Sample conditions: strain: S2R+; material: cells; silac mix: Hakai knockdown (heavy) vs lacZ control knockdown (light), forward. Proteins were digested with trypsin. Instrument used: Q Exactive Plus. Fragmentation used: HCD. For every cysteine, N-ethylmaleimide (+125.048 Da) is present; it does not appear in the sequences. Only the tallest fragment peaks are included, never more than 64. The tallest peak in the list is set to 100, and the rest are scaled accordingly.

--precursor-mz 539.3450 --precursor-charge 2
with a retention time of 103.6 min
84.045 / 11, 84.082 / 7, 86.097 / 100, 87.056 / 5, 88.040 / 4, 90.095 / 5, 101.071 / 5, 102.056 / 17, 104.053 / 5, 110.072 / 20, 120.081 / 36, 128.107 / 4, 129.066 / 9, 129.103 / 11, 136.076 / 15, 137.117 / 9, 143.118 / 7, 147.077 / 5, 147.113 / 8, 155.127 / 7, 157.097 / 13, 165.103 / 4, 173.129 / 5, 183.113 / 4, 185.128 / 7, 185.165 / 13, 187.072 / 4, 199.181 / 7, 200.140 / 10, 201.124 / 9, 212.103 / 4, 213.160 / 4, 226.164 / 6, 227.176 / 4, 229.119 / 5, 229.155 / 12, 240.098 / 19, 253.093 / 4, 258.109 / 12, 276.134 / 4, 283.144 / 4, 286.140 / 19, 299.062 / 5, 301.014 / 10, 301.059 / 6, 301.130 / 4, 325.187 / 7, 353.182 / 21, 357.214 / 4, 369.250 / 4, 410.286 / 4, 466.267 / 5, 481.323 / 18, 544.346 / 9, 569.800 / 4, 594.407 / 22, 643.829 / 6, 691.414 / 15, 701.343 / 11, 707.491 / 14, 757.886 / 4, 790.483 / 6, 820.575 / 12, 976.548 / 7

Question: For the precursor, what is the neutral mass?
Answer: 1076.675 Da, where the mass equals 2 times (m/z − 1.00728).

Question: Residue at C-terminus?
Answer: It is lysine (K).

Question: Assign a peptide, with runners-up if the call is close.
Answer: EQLLIAAIAK(+8.01)
Posterior probability: 0.99
Other candidates: n/a

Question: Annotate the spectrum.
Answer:
84.05 → immonium E-H2O
86.10 → immonium L/I
101.07 → immonium Q
102.06 → a(1)+
137.12 → y(1)-H2O+
155.13 → y(1)+
226.16 → y(2)+
240.10 → b(2)-H2O+
258.11 → b(2)+
353.18 → b(3)-H2O+
369.25 → LIAA internal
410.29 → y(4)+
466.27 → b(4)-H2O+
481.32 → y(5)+
594.41 → y(6)+
707.49 → y(7)+
820.58 → y(8)+

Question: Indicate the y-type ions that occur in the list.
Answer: y1, y2, y4, y5, y6, y7 and y8.

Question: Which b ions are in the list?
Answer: b2.